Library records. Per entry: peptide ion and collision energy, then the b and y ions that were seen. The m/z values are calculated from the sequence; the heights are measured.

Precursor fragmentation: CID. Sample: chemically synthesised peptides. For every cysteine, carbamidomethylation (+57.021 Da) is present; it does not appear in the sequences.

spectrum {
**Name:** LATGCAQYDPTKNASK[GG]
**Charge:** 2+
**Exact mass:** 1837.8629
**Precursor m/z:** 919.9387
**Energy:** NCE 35
No.	mass	rel_int	ion
1	261.156	0.030	y1
2	348.188	0.160	y2
3	419.225	0.050	y3
4	503.228	0.020	b5
5	533.268	0.110	y4
6	574.265	0.040	b6
7	661.363	0.080	y5
8	668.828	0.010	y11(2+)
9	702.324	0.090	b7
10	746.348	0.030	b14(2+)
11	748.844	0.030	y12(2+)
12	762.410	0.040	y6
13	777.354	0.130	y13(2+)
14	789.865	0.030	b15(2+)
15	827.878	0.370	y14(2+)
16	859.463	1.000	y7
17	863.397	0.610	y15(2+)
18	865.387	0.150	b8
19	974.490	0.330	y8
20	980.414	0.530	b9
21	1137.553	0.240	y9
22	1178.515	0.060	b11
23	1265.612	0.070	y10
24	1306.610	0.110	b12
25	1336.649	0.080	y11
26	1420.653	0.080	b13
27	1491.690	0.290	b14
28	1496.680	0.010	y12
29	1553.701	0.020	y13
30	1578.722	0.190	b15
}

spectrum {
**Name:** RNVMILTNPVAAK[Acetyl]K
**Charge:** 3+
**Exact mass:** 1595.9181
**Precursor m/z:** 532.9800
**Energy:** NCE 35
No.	mass	rel_int	ion
1	251.134	0.010	b4(2+)
2	307.676	0.030	b5(2+)
3	317.218	0.080	y2
4	328.211	0.540	y6(2+)
5	364.218	0.190	b6(2+)
6	370.220	0.040	b3
7	385.232	0.250	y7(2+)
8	388.255	0.090	y3
9	414.742	0.300	b7(2+)
10	435.756	0.230	y8(2+)
11	459.293	0.630	y4
12	471.763	0.280	b8(2+)
13	492.298	0.090	y9(2+)
14	501.260	0.110	b4
15	520.289	0.060	b9(2+)
16	558.361	0.120	y5
17	569.824	0.130	b10(2+)
18	605.342	0.150	b11(2+)
19	614.344	0.300	b5
20	640.861	0.080	b12(2+)
21	655.414	1.000	y6
22	663.894	0.020	y12(2+)
23	720.916	0.020	y13(2+)
24	725.914	0.460	b13(2+)
25	727.428	0.270	b6
26	769.457	0.170	y7
27	828.476	0.150	b7
28	870.504	0.080	y8
29	942.519	0.160	b8
30	983.588	0.030	y9
}

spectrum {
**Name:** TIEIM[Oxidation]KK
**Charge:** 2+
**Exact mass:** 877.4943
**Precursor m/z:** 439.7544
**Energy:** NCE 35
No.	mass	rel_int	ion
1	147.113	0.020	y1
2	215.139	0.200	b2
3	275.208	0.020	y2
4	332.689	0.080	y5(2+)
5	344.182	0.050	b3
6	389.231	0.130	y6(2+)
7	422.243	0.110	y3
8	457.266	0.010	b4
9	535.327	0.170	y4
10	604.301	0.010	b5
11	664.370	1.000	y5
12	732.396	0.060	b6
13	777.454	0.010	y6
}

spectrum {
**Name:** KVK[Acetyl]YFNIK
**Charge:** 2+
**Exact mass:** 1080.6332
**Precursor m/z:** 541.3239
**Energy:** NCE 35
No.	mass	rel_int	ion
1	228.171	0.110	b2
2	260.197	0.140	y2
3	261.158	0.020	y4(2+)
4	342.689	0.040	y5(2+)
5	354.708	0.110	b5(2+)
6	374.240	0.090	y3
7	398.276	0.160	b3
8	411.729	0.040	b6(2+)
9	427.742	0.050	y6(2+)
10	468.271	0.050	b7(2+)
11	477.276	0.660	y7(2+)
12	521.308	0.140	y4
13	561.340	0.130	b4
14	684.372	0.500	y5
15	708.408	0.150	b5
16	822.451	0.390	b6
17	854.477	0.930	y6
18	935.535	0.600	b7
19	953.545	1.000	y7
}

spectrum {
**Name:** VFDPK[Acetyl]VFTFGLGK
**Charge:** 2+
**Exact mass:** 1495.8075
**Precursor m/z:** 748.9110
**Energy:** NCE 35
No.	mass	rel_int	ion
1	247.144	0.020	b2
2	317.218	0.010	y3
3	362.171	0.080	b3
4	374.240	0.030	y4
5	521.308	0.040	y5
6	568.329	1.000	y10(2+)
7	590.805	0.010	b10(2+)
8	622.356	0.080	y6
9	625.843	0.440	y11(2+)
10	629.329	0.060	b5
11	675.858	0.030	b12(2+)
12	699.377	0.040	y12(2+)
13	728.398	0.100	b6
14	769.424	0.120	y7
15	868.493	0.050	y8
16	875.466	0.050	b7
17	976.514	0.010	b8
18	1123.582	0.020	b9
19	1135.651	0.220	y10
20	1250.678	0.140	y11
21	1293.688	0.040	b11
22	1350.709	0.010	b12
}

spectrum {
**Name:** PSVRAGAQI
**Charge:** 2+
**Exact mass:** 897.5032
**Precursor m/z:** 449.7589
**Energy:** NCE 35
No.	mass	rel_int	ion
1	132.102	0.020	y1
2	185.092	0.040	b2
3	260.160	0.030	y2
4	284.160	0.010	b3
5	320.182	0.030	b7(2+)
6	331.198	0.010	y3
7	384.212	1.000	b8(2+)
8	401.233	0.010	y8(2+)
9	440.262	0.140	b4
10	459.256	0.010	y5
11	511.299	0.030	b5
12	568.320	0.040	b6
13	615.357	0.060	y6
14	639.357	0.150	b7
15	714.426	0.100	y7
16	767.416	0.160	b8
17	801.458	0.080	y8
}

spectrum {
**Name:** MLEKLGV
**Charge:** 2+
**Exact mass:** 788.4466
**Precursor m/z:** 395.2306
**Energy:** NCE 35
No.	mass	rel_int	ion
1	175.108	0.010	y2
2	245.132	0.330	b2
3	329.710	0.020	y6(2+)
4	336.691	0.020	b6(2+)
5	374.174	0.040	b3
6	416.287	0.060	y4
7	545.329	1.000	y5
8	615.353	0.020	b5
9	658.413	0.350	y6
10	672.375	0.020	b6
}

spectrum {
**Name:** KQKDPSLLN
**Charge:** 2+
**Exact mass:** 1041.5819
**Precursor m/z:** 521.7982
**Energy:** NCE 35
No.	mass	rel_int	ion
1	246.145	0.080	y2
2	257.161	0.020	b2
3	359.229	0.010	y3
4	385.256	0.060	b3
5	399.229	0.070	b7(2+)
6	455.771	1.000	b8(2+)
7	457.751	0.020	y8(2+)
8	500.283	0.270	b4
9	543.314	0.270	y5
10	658.341	0.050	y6
11	684.367	0.030	b6
12	786.436	0.090	y7
13	797.452	0.180	b7
14	910.536	0.120	b8
15	914.494	0.220	y8
}

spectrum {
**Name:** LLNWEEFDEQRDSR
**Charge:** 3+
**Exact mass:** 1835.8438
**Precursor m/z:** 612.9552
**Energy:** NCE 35
No.	mass	rel_int	ion
1	227.175	0.050	b2
2	262.151	0.060	y2
3	341.218	0.030	b3
4	395.694	0.010	y6(2+)
5	453.207	0.010	y7(2+)
6	527.298	0.050	b4
7	591.263	0.060	y9(2+)
8	656.340	0.170	b5
9	748.824	0.200	y11(2+)
10	788.357	0.090	b12(2+)
11	805.845	1.000	y12(2+)
12	862.387	0.070	y13(2+)
}

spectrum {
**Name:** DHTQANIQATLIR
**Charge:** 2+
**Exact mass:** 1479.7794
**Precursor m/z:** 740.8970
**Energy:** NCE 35
No.	mass	rel_int	ion
1	253.093	0.590	b2
2	288.203	0.080	y2
3	354.141	0.220	b3
4	401.287	0.160	y3
5	464.782	0.040	y8(2+)
6	482.199	0.180	b4
7	502.335	0.200	y4
8	553.237	0.320	b5
9	573.372	0.380	y5
10	597.299	0.010	b11(2+)
11	614.854	0.090	y11(2+)
12	653.841	0.050	b12(2+)
13	667.279	0.200	b6
14	683.383	0.760	y12(2+)
15	701.430	0.830	y6
16	780.363	0.360	b7
17	814.515	0.350	y7
18	908.422	0.200	b8
19	928.557	0.790	y8
20	979.459	0.130	b9
21	999.595	0.850	y9
22	1080.507	0.090	b10
23	1127.653	1.000	y10
24	1193.591	0.070	b11
25	1228.701	1.000	y11
26	1306.675	0.160	b12
}

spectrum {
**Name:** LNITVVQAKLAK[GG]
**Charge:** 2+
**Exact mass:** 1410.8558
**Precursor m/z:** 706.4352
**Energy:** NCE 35
No.	mass	rel_int	ion
1	228.134	0.110	b2
2	261.156	0.340	y1
3	332.193	0.150	y2
4	341.218	0.060	b3
5	442.266	0.080	b4
6	445.277	0.130	y3
7	536.330	0.030	y9(2+)
8	540.842	0.020	b10(2+)
9	541.334	0.180	b5
10	573.372	0.260	y4
11	576.361	0.130	b11(2+)
12	592.872	0.290	y10(2+)
13	640.403	0.130	b6
14	644.409	0.390	y5
15	649.893	0.680	y11(2+)
16	768.461	0.080	b7
17	772.468	0.390	y6
18	839.499	0.160	b8
19	871.536	1.000	y7
20	967.594	0.090	b9
21	970.604	0.260	y8
22	1071.652	0.330	y9
23	1080.678	0.230	b10
24	1151.715	0.630	b11
25	1184.736	0.050	y10
}

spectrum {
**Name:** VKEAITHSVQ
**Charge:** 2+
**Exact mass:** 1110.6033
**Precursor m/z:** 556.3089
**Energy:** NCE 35
No.	mass	rel_int	ion
1	228.171	0.220	b2
2	246.145	0.080	y2
3	271.171	0.020	b5(2+)
4	286.145	0.050	y5(2+)
5	321.695	0.010	b6(2+)
6	333.177	0.050	y3
7	357.213	0.250	b3
8	390.224	0.020	b7(2+)
9	428.250	0.110	b4
10	433.740	0.090	b8(2+)
11	442.727	0.020	y8(2+)
12	470.236	0.870	y4
13	483.274	0.470	b9(2+)
14	506.775	0.480	y9(2+)
15	541.334	0.480	b5
16	571.283	0.570	y5
17	642.382	0.120	b6
18	684.367	0.220	y6
19	755.405	0.300	y7
20	779.441	0.200	b7
21	866.473	0.280	b8
22	884.447	0.780	y8
23	965.541	1.000	b9
24	1012.542	0.030	y9
}

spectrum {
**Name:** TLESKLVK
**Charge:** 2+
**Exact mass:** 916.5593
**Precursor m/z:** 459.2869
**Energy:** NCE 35
No.	mass	rel_int	ion
1	147.113	0.030	y1
2	215.139	0.210	b2
3	246.181	0.100	y2
4	344.182	0.040	b3
5	352.221	0.050	y6(2+)
6	359.265	0.040	y3
7	408.763	0.130	y7(2+)
8	431.214	0.010	b4
9	487.360	0.020	y4
10	559.309	0.020	b5
11	574.392	0.200	y5
12	672.393	0.040	b6
13	703.435	1.000	y6
14	771.461	0.150	b7
15	816.519	0.020	y7
}